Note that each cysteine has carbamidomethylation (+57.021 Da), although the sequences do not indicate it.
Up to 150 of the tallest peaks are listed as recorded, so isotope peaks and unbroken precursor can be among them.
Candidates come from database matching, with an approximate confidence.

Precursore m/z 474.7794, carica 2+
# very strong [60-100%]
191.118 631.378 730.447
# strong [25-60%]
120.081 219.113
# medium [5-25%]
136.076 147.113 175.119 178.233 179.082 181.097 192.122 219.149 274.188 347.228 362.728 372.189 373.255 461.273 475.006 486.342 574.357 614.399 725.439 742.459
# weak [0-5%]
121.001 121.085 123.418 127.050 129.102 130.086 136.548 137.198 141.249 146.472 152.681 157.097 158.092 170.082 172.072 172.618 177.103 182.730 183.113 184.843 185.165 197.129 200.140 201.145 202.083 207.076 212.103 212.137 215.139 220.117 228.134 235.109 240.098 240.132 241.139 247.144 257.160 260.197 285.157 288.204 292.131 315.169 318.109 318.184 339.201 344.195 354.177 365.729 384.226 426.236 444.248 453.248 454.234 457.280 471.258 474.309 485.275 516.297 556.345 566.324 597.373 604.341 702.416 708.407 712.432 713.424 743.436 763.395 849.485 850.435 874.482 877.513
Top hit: AFVGLNSLK
Assignment confidence: 0.99
Alternatives: none
Elemental formula: C44H73N11O12
Calculated monoisotopic mass: 947.5440 Da
Precursor mass error: +0.2 ppm
Bond coverage: 8 of 8
Order not fixed by the main ion series: none
Assigned peaks: 120.08 -> immonium F; 121.09 -> immonium F 13C; 129.10 -> y1-H2O; 130.09 -> y1-NH3; 147.11 -> y1; 157.10 -> internal-VG; 191.12 -> a2; 192.12 -> a2 13C; 200.14 -> internal-LN-CO; 201.15 -> internal-LN-CO 13C; 202.08 -> internal-NS; 219.11 -> b2; 219.15 -> internal-FV-CO; 220.12 -> b2 13C; 228.13 -> internal-LN; 247.14 -> internal-FV; 260.20 -> y2; 285.16 -> internal-GLN; 315.17 -> internal-LNS; 318.18 -> b3; 347.23 -> y3; 365.73 -> y7(2+); 372.19 -> internal-GLNS; 384.23 -> internal-VGLN; 444.25 -> y4-NH3; 461.27 -> y4; 556.35 -> y5-H2O; 574.36 -> y5; 631.38 -> y6; 712.43 -> y7-H2O; 713.42 -> y7-NH3; 730.45 -> y7; 877.51 -> y8

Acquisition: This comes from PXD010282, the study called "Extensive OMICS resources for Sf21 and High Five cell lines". Species in the dataset: Spodoptera frugiperda and Trichoplusia ni. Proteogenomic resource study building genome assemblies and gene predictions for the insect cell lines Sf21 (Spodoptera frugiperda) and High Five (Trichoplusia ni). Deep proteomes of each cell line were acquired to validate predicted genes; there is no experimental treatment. Sample details: strain: High Five; material: cells; extract: tryptic peptides, high pH reversed-phase prefractionated; method: MaxQuant Andromeda peak list, HCD FTMS. The digestion used trypsin. The peak lists were processed by MaxQuant, which moves fragments of known charge to their 1+ m/z.